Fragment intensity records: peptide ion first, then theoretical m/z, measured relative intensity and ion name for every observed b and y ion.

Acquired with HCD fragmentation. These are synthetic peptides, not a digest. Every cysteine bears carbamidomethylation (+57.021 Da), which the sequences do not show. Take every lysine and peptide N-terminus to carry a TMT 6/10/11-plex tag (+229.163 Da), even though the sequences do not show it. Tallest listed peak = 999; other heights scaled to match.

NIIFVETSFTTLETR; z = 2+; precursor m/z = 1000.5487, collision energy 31
175.119 210 y1
276.167 569 y2
344.213 549 b1
405.209 30 y3
457.297 989 b2
518.293 50 y4
570.381 999 b3
619.341 40 y5
717.450 639 b4
720.389 50 y6
816.518 490 b5
945.561 350 b6
954.489 160 y8
1046.608 190 b7
1055.537 370 y9
1133.640 50 b8
1184.579 500 y10
1283.648 490 y11
1430.716 959 y12
1543.800 709 y13
1656.884 200 y14
1724.931 130 b13

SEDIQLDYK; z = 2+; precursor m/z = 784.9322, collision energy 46
317.202 140 b1
376.276 340 y1
384.229 10 y4^2
446.245 160 b2
539.339 200 y2
561.272 999 b3
654.366 40 y3
674.356 110 b4
767.450 20 y4
802.414 90 b5
915.498 10 b6
1030.525 30 b7

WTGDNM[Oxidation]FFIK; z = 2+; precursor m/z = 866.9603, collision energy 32
376.276 999 y1
416.250 619 b1
489.360 390 y2
517.297 290 b2
574.319 90 b3
636.428 320 y3
689.346 929 b4
783.497 250 y4
803.389 220 b5
930.532 30 y5
950.424 90 b6
1044.575 140 y6
1097.492 60 b7
1159.602 20 y7
1216.623 90 y8
1244.561 100 b8
1317.671 110 y9
1357.645 90 b9

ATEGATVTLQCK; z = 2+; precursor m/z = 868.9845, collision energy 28
301.207 789 b1
376.276 470 y1
402.255 400 b2
531.298 829 b3
536.306 729 y2
588.319 300 b4
659.356 500 b5
664.365 619 y3
760.404 450 b6
777.449 390 y4
859.472 859 b7
878.497 999 y5
960.520 460 b8
977.565 280 y6
1073.604 200 b9
1078.613 360 y7
1149.650 90 y8
1201.663 240 b10
1206.671 500 y9
1361.693 80 b11
1436.762 260 y11

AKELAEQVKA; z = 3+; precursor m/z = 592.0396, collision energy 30
329.736 110 b2^2
394.258 629 b3^2
447.313 559 y2
450.800 559 b4^2
486.318 490 b5^2
494.305 100 y7^2
546.381 310 y3
550.839 719 b6^2
614.869 999 b7^2
664.403 370 b8^2
674.440 350 y4
737.456 200 y9^2
803.482 280 y5
874.520 190 y6
987.604 150 y7

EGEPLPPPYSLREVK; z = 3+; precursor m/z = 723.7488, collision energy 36
359.213 200 b1
376.276 140 y1
380.748 10 y4^2
416.234 110 b2
437.290 20 y5^2
475.344 90 y2
480.806 20 y6^2
545.277 769 b3
604.387 100 y3
610.864 60 y8^2
642.330 200 b4
659.390 220 y9^2
707.916 999 y10^2
755.414 749 b5
764.458 60 y11^2
783.430 40 b12^2
812.985 300 y12^2
847.951 40 b13^2
852.466 40 b6
877.506 20 y13^2
897.485 40 b14^2
906.017 110 y14^2
1209.635 10 b9
1220.720 110 y8
1317.773 220 y9
1414.826 300 y10
1527.910 20 y11
1624.962 30 y12

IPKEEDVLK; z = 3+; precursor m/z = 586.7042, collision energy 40
343.254 629 b1
376.276 689 y1
399.286 20 b3^2
440.307 10 b2
463.807 50 b4^2
489.360 280 y2
528.329 50 b5^2
585.842 500 b6^2
588.428 340 y3
635.376 80 b7^2
659.903 60 y7^2
691.918 50 b8^2
703.455 110 y4
708.429 999 y8^2
832.498 100 y5
961.540 130 y6
1170.677 60 b6
1269.745 20 b7

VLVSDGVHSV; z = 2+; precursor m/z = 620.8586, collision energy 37
205.118 50 y2
329.239 270 b1
342.177 350 y3
442.323 250 b2
498.267 70 y5
518.803 260 b8^2
541.391 250 b3
562.319 150 b9^2
628.423 120 b4
743.450 450 b5
800.472 999 b6
899.540 889 b7

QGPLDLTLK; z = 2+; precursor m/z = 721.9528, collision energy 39
358.229 999 b1
376.276 769 y1
415.250 490 b2
489.360 390 y2
512.303 70 b3
590.407 370 y3
625.387 160 b4
703.492 470 y4
740.414 999 b5
818.518 170 y5
853.498 180 b6
931.603 40 y6
954.546 140 b7
1028.655 100 y7
1067.630 70 b8
1085.677 230 y8

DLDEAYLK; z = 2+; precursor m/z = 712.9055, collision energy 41
345.197 979 b1
376.276 589 y1
458.281 190 b2
489.360 320 y2
573.308 999 b3
652.423 200 y3
702.351 659 b4
723.460 130 y4
773.388 549 b5
852.503 110 y5
936.451 230 b6
967.530 40 y6
1049.535 50 b7
1080.614 50 y7

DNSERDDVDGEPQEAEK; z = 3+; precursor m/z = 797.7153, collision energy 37
345.197 340 b1
376.276 659 y1
416.212 90 b5^2
459.240 140 b2
465.758 70 y6^2
473.725 290 b6^2
505.318 400 y2
531.238 959 b7^2
546.272 170 b3
576.355 649 y3
580.773 100 b8^2
638.286 999 b9^2
666.797 140 b10^2
675.315 310 b4
705.398 490 y4
731.318 390 b11^2
779.845 120 b12^2
831.416 40 b5
833.457 150 y5
843.874 120 b13^2
858.916 30 y13^2
908.395 100 b14^2
930.509 629 y6
943.914 20 b15^2
946.443 80 b6
1008.435 30 b16^2
1023.974 60 y16^2
1059.552 20 y7
1061.470 200 b7
1116.573 260 y8
1160.538 40 b8
1231.600 60 y9
1275.565 300 b9
1330.669 50 y10
1332.587 70 b10
1461.629 180 b11
1560.723 20 y12
1686.740 20 b13